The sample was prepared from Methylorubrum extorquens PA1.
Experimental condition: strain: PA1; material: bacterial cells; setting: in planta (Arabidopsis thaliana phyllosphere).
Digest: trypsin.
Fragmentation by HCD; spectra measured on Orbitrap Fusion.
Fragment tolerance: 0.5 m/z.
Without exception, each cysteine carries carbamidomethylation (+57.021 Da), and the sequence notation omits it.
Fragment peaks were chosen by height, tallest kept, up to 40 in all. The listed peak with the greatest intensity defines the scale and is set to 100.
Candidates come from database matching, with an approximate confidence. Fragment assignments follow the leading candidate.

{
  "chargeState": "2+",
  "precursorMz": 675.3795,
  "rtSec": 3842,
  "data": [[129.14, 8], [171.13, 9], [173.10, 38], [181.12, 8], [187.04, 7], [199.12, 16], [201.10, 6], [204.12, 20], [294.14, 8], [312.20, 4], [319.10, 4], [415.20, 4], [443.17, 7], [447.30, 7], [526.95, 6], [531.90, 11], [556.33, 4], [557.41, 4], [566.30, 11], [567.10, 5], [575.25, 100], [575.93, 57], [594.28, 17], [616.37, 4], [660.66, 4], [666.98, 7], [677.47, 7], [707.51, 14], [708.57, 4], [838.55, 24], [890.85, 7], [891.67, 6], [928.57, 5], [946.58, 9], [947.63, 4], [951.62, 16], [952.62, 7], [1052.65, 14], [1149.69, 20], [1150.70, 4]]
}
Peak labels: y2 (204.12), y3 (319.10), y4 (447.30), y5 (594.28), y6 (707.51), y7 (838.55), y8 (951.62), y9 (1052.65), y9^2+ (526.95), y10 (1149.69), y10^2+ (575.25), b2 (201.10), y1-18 (129.14), y10-18^2+ (566.30), a2 (173.10), y6 M+1 (708.57), y8 M+1 (952.62), y10 M+1 (1150.70)
Possible identities: {"SIPTLMIFKDGK": 0.99}
Molecular formula: C62H104N14O17S
Calculated monoisotopic mass: 1348.7425 Da
Share of listed intensity explained: 62%
Backbone bonds with an ion: 9 of 11
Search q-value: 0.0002
From protein: Thioredoxin (trxA, A0A1S1P312)
Location: 73-84
Organism: Methylorubrum extorquens
Neutral mass: 1348.744 Da
Residues the ladder does not order: S1-I2, G11-K12